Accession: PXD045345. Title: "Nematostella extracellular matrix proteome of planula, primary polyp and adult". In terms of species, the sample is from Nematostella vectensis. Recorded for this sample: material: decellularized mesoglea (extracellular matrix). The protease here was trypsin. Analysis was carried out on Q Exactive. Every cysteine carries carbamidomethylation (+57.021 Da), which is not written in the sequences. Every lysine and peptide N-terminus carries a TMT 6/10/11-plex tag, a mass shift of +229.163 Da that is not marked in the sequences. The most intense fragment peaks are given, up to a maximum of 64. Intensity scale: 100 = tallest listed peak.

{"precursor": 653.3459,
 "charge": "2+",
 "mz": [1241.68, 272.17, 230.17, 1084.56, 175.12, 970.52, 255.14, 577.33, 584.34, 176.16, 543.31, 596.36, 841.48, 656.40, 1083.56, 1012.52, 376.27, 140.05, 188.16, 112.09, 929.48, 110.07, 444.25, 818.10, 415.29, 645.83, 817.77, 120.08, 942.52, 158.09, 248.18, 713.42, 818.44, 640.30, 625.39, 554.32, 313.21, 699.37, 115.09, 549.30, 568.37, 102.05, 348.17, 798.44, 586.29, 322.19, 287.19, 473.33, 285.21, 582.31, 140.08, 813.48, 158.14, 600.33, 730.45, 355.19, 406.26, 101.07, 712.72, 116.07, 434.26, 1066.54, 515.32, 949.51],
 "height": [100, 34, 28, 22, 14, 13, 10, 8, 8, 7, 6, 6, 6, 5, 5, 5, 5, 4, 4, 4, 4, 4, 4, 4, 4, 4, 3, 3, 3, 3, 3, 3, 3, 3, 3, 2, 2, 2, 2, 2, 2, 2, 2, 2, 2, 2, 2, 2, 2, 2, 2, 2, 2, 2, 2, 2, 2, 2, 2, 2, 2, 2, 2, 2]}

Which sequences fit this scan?
M(+15.99)MVLGQEPR
Confidence: very strong

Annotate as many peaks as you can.
272.17 y2, 230.17 cleaved tag, 175.12 y1, 970.52 b7-CH4SO, 255.14 y2-NH3, 543.31 b3-CH4SO, 841.48 b6-CH4SO, 656.40 b4-CH4SO, 112.09 imm. R-NH3, 929.48 y8, 444.25 b2-CH4SO, 158.09 y1-NH3, 713.42 b5-CH4SO, 699.37 y6, 102.05 imm. E, 798.44 y7, 586.29 y5, 101.07 imm. Q

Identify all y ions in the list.
y1, y2, y5, y6, y7 and y8.

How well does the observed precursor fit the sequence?
Calculated m/z: 653.3465; error: -0.9 ppm.

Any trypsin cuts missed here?
None.

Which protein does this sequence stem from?
26S proteasome non-ATPase regulatory subunit 14 (NEMVEDRAFT_v1g239961, A7RQF7), residues 168 to 176.